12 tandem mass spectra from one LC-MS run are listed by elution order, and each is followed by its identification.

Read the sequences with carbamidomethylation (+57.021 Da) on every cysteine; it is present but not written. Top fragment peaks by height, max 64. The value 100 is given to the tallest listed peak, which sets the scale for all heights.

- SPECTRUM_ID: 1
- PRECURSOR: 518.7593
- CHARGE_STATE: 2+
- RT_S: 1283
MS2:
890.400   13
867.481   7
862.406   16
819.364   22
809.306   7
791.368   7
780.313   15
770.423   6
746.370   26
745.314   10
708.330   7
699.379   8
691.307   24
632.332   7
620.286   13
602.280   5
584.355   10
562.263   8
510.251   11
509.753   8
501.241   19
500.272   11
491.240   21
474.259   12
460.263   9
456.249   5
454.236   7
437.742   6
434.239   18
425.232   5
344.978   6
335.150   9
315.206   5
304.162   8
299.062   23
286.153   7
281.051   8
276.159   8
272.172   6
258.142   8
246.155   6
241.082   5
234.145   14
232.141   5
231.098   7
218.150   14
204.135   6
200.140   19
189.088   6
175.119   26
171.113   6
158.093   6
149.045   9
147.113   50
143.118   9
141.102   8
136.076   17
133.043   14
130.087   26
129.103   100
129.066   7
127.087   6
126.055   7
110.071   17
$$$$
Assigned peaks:
147.11: y1
218.15: y2
454.24: y7++
286.15: b2
562.26: b4
691.31: b5
819.36: b6
890.40: b7
129.10: y1-H2O
130.09: y1-NH3
200.14: y2-H2O
791.37: a6
862.41: a7
509.75: parent-H2O++
Sequences that fit:
1) ERFEEQAK - near certain, 99%

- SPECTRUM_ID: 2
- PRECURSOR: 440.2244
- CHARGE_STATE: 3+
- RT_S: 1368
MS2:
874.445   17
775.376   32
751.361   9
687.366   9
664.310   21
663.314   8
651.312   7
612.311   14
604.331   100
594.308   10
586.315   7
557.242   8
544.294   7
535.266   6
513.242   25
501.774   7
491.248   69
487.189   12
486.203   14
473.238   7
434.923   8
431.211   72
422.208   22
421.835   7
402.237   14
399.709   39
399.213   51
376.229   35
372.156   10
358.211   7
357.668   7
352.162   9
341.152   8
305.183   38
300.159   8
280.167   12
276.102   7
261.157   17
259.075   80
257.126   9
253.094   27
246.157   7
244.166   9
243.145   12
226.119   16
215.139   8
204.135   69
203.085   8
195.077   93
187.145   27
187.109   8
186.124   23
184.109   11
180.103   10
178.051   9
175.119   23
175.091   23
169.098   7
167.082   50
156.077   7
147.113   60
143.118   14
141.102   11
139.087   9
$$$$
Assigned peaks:
147.11: y1
204.14: y2
261.16: y3
513.24: y5
257.13: y5++
612.31: y6
775.38: y7
874.45: y8
501.77: y9++
594.31: y11++
203.09: b2
544.29: b5
186.12: y2-H2O
187.11: y2-NH3
243.15: y3-H2O
175.09: a2
352.16: internal VHD
Sequences that fit:
1) MANKVYVHDGGK - near certain, 99%

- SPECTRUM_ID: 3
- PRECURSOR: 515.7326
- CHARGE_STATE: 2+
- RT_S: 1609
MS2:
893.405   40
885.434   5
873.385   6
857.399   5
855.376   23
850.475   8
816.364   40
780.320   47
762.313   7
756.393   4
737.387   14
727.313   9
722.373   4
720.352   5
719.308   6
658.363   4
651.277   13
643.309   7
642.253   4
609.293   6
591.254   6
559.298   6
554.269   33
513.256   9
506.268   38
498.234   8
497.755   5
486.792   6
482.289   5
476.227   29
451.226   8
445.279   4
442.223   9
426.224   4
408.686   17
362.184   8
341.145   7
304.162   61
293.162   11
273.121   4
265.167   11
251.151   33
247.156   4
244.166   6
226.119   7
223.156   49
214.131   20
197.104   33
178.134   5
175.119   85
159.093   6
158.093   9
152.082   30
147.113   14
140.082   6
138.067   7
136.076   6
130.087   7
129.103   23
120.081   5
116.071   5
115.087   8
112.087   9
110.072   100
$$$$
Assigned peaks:
175.12: y1
304.16: y2
651.28: y5
780.32: y6
893.41: y7
251.15: b2
727.31: b6
158.09: y1-NH3
762.31: y6-H2O
362.18: b3-H2O
223.16: a2
110.07: imm. H
112.09: imm. R-NH3
Sequences that fit:
1) HLETMDER - very likely, 90%

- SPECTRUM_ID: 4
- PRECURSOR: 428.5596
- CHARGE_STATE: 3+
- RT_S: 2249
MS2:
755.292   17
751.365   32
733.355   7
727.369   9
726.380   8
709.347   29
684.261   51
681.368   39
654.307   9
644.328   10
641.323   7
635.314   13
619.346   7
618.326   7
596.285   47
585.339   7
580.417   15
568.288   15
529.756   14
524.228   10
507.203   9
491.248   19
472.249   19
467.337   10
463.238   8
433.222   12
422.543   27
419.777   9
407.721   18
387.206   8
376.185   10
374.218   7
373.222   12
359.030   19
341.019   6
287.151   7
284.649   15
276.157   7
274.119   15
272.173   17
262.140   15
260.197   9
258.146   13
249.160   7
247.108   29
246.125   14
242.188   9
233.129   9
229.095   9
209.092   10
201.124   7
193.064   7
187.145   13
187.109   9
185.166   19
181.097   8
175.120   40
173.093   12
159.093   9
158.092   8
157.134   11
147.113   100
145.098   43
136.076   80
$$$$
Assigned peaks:
147.11: y1
262.14: y2
491.25: y4
246.13: y4++
654.31: y5
751.37: y6
376.19: y6++
733.36: y6-H2O
274.12: b2-H2O
387.21: b3-H2O
136.08: imm. Y
Sequences that fit:
1) QYLKPYTQDK - near certain, 98%

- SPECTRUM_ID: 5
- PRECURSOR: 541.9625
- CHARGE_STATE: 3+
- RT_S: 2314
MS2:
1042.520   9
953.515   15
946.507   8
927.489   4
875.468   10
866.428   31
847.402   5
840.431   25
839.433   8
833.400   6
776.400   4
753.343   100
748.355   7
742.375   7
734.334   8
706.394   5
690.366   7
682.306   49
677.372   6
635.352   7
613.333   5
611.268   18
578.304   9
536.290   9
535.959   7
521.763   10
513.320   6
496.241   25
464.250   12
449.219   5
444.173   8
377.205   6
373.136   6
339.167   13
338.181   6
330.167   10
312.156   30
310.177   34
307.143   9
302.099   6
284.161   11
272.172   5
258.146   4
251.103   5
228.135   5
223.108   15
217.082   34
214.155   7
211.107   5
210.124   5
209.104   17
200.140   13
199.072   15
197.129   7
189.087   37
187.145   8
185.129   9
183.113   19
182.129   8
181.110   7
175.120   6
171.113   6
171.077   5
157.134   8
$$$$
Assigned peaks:
377.21: y3
613.33: y5
742.38: y6
927.49: y8
464.25: y8++
1042.52: y9
521.76: y9++
578.30: y10++
228.14: b2
258.15: y2-H2O
690.37: y12-NH3++
210.12: b2-H2O
211.11: b2-NH3
338.18: b3-H2O
339.17: b3-NH3
200.14: a2
535.96: parent-H2O+++
536.29: parent-NH3+++
Sequences that fit:
1) QVQIIDGKEHVTEK - near certain, 99%

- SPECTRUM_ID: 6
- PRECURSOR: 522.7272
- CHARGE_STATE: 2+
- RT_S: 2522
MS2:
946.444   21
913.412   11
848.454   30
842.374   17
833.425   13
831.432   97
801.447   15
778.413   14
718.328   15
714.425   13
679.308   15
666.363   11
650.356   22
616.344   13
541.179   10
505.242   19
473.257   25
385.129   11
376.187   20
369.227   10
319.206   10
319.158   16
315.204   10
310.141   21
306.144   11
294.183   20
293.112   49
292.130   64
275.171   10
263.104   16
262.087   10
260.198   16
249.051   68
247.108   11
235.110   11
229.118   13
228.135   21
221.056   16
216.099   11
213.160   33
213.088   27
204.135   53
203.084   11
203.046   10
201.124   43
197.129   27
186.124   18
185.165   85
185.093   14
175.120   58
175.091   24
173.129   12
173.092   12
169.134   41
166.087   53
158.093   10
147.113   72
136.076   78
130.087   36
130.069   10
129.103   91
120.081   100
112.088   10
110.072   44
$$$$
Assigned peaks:
147.11: y1
275.17: y3
679.31: y7
842.37: y8
913.41: y9
203.08: b2
129.10: y1-H2O
130.09: y1-NH3
201.12: y2-NH3
175.09: a2
136.08: imm. Y
Sequences that fit:
1) MAYSMADGAK - near certain, 99%

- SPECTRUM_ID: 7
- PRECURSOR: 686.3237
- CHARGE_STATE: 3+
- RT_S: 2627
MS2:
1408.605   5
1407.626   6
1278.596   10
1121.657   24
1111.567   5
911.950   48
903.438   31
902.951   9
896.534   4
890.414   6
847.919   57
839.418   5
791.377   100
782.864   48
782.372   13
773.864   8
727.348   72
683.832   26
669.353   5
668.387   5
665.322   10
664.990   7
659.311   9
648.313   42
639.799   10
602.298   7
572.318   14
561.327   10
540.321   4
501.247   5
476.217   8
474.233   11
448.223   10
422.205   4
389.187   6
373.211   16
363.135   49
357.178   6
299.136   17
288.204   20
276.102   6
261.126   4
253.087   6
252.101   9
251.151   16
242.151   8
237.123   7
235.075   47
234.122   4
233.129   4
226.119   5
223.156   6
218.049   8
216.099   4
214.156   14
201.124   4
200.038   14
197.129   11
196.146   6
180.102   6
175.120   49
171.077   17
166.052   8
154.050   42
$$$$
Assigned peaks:
175.12: y1
474.23: y4
648.31: y10++
683.83: y11++
727.35: y12++
791.38: y13++
847.92: y14++
911.95: y15++
235.08: b2
363.14: b3
476.22: b4
890.41: y7-NH3
1278.60: y10-NH3
639.80: y10-NH3++
782.37: y13-H2O++
782.86: y13-NH3++
902.95: y15-H2O++
903.44: y15-NH3++
171.08: b2-CH4SO
299.14: b3-CH4SO
448.22: a4
664.99: parent-CH4SO+++
214.16: internal QI-CO
216.10: internal QS
233.13: internal PY-CO
242.15: internal QI
261.13: internal PY
276.10: internal M(ox)Q
389.19: internal M(ox)QI
665.32: parent-CH4SO+++ isotope
Sequences that fit:
1) SM(ox)QIQSAPYQYNRPSDR - near certain, 99%

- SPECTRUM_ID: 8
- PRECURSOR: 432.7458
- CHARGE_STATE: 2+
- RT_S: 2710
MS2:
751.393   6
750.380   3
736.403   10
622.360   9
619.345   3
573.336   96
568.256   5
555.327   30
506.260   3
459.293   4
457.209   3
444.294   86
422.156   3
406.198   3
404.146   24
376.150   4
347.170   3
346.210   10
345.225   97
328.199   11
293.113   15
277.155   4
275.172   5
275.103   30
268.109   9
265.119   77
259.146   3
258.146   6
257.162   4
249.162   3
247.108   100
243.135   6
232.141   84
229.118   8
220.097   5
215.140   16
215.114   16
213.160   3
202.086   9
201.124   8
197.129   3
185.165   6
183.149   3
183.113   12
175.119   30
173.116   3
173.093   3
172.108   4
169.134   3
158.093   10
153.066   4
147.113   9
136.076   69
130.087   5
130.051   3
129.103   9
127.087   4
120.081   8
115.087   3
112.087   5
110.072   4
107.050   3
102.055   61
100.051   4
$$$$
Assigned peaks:
147.11: y1
275.17: y2
346.21: y3
459.29: y4
622.36: y5
751.39: y6
243.14: b2
406.20: b3
129.10: y1-H2O
130.09: y1-NH3
257.16: y2-H2O
258.15: y2-NH3
328.20: y3-H2O
215.14: a2
102.06: imm. E
136.08: imm. Y
Sequences that fit:
1) LEYLAQK - very likely, 90%
Likely also present: EYEVIGR, charge 2, m/z 433.22; its peaks: y1 175.12, y2 232.14, b2 293.11, y3 345.23, b3 422.16, y4 444.29, y5 573.34, y6 736.40

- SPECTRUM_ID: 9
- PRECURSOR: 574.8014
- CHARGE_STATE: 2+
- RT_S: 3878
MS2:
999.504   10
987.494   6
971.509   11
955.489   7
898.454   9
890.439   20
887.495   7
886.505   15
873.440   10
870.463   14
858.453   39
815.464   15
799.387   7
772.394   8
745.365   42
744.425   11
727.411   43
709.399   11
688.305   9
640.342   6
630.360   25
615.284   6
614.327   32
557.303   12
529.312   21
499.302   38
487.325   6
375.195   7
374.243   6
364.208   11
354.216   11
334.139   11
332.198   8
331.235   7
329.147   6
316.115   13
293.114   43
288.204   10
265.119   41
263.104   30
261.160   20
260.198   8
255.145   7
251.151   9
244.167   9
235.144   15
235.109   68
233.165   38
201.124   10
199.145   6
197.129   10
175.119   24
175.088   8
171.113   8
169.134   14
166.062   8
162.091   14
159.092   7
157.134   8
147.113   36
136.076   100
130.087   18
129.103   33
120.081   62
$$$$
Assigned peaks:
147.11: y1
374.24: y3
487.33: y4
744.43: y6
815.46: y7
886.51: y8
263.10: b2
334.14: b3
129.10: y1-H2O
130.09: y1-NH3
364.21: y6-NH3++
235.11: a2
329.15: internal AEQ
120.08: imm. F
Sequences that fit:
1) DFAAEQIQVK - near certain, 99%
Likely also present: YEIMDGAPVR, charge 2, m/z 575.78; its peaks: y1 175.12, b2 293.11, y5 499.30, y6 614.33, y7 745.37, y8 858.45, y9 987.49

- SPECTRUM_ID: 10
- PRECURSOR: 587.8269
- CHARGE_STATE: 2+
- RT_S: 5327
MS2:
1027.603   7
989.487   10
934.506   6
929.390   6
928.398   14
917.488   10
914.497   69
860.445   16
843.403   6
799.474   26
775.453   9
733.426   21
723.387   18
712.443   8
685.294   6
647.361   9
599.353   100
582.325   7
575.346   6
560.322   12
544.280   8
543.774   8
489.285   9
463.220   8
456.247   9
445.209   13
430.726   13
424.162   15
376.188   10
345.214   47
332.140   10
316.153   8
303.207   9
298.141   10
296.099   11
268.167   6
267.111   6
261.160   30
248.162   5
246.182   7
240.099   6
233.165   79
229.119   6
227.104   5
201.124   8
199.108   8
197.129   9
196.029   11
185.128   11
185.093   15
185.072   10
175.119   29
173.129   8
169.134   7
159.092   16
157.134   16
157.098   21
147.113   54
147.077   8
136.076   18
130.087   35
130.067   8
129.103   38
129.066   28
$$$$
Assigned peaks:
175.12: y1
599.35: y5
712.44: y6
799.47: y7
914.50: y8
261.16: b2
376.19: b3
463.22: b4
582.33: y5-NH3
445.21: b4-H2O
233.17: a2
298.14: internal LDS-H2O
316.15: internal LDS
Sequences that fit:
1) FLDSIPVVER - near certain, 99%

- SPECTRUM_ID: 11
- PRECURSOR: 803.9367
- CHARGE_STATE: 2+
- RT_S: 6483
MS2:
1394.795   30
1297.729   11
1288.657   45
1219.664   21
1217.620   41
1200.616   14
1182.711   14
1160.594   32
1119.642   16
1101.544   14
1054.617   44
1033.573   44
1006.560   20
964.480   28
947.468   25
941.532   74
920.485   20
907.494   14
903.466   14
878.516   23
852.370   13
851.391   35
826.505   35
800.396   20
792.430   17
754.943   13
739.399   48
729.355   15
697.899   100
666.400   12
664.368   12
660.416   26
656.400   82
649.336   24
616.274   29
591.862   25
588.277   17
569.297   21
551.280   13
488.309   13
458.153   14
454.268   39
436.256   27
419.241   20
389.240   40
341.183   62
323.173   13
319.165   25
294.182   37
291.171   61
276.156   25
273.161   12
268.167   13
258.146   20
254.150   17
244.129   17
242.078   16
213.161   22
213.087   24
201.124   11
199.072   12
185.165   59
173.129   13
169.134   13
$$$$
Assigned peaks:
294.18: y2
660.42: y6
878.52: y8
201.12: b2
616.27: b5
729.36: b6
800.40: b7
947.47: b8
1101.54: b10
551.28: b10++
1200.62: b11
173.13: a2
588.28: a5
Sequences that fit:
1) SLYDHIAFPGVIFK - very likely, 90%

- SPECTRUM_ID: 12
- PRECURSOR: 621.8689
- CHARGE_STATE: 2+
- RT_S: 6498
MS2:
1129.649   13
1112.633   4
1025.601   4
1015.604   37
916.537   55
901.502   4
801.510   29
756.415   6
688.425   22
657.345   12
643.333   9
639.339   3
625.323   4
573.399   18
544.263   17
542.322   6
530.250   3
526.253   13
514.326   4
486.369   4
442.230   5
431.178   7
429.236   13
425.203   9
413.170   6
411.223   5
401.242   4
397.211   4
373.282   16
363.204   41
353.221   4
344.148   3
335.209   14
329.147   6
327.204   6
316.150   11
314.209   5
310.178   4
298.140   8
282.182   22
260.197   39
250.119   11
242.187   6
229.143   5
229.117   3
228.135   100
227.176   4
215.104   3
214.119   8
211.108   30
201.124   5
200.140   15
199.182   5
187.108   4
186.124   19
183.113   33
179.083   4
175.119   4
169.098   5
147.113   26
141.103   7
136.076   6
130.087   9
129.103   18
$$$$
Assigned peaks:
147.11: y1
260.20: y2
373.28: y3
486.37: y4
573.40: y5
688.43: y6
801.51: y7
916.54: y8
1015.60: y9
1129.65: y10
228.14: b2
327.20: b3
442.23: b4
129.10: y1-H2O
130.09: y1-NH3
242.19: y2-H2O
211.11: b2-NH3
310.18: b3-NH3
425.20: b4-NH3
200.14: a2
183.11: internal SL-H2O
186.12: internal NV-CO
187.11: internal VD-CO
199.18: internal LI-CO
201.12: internal SL
214.12: internal NV
215.10: internal VD
227.18: internal LI
229.12: internal DL
298.14: internal LDS-H2O
314.21: internal SLI
316.15: internal LDS
329.15: internal NVD
344.15: internal DLD
429.24: internal LDSL
431.18: internal DLDS
Sequences that fit:
1) LNVDLDSLILK - near certain, 99%

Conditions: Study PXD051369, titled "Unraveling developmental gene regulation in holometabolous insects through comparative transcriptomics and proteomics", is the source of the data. Sampled organism(s): Bombyx mori. Sample conditions: material: whole animal; time: pupa, day 3 post-pupation; stage: pupa. Protease: trypsin. Acquisition details: instrument Orbitrap Exploris 480, fragmentation HCD.